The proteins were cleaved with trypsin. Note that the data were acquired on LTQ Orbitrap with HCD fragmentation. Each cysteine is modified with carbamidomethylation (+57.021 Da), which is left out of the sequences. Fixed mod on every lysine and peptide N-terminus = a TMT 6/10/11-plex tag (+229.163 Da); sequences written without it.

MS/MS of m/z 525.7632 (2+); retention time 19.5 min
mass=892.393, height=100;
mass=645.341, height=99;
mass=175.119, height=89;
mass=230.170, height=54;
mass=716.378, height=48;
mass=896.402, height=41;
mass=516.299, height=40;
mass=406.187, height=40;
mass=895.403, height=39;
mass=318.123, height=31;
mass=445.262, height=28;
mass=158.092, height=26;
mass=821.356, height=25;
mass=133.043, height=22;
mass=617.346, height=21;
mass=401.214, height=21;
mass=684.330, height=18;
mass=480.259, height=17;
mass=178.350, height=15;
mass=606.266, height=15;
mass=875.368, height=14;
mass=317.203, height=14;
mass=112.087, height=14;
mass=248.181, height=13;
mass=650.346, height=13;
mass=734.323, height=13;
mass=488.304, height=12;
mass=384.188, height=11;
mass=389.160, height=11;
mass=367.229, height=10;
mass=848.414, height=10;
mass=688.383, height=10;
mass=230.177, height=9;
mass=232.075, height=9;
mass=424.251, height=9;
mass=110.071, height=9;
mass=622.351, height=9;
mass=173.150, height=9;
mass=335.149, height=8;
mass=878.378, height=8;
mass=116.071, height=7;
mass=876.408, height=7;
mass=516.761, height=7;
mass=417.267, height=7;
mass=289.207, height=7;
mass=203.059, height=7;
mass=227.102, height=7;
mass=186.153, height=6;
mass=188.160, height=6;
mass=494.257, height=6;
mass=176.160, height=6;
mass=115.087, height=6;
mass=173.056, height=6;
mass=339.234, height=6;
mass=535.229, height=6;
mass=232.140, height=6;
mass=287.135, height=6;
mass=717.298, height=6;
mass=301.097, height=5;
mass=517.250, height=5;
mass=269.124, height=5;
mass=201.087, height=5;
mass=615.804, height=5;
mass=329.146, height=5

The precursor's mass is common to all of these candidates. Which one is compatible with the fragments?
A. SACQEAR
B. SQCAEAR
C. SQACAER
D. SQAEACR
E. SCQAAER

D, namely SQAEACR.

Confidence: 0.99
Marked peaks:
112.087	Imm-R-NH3
133.043	Imm-C(cam)
158.092	y1-NH3
175.119	y1
201.087	internal AE
230.170	cleaved tag
232.075	internal AC
289.207	a1
317.203	b1
318.123	y2-NH3
329.146	internal QAE
335.149	y2
389.160	y3-NH3
406.187	y3
417.267	a2
445.262	b2
488.304	a3
516.299	b3
516.761	parent-H2O(2+)
517.250	parent-NH3(2+)
535.229	y4
606.266	y5
617.346	a4
645.341	b4
688.383	a5
716.378	b5
717.298	y6-NH3
734.323	y6
848.414	a6
876.408	b6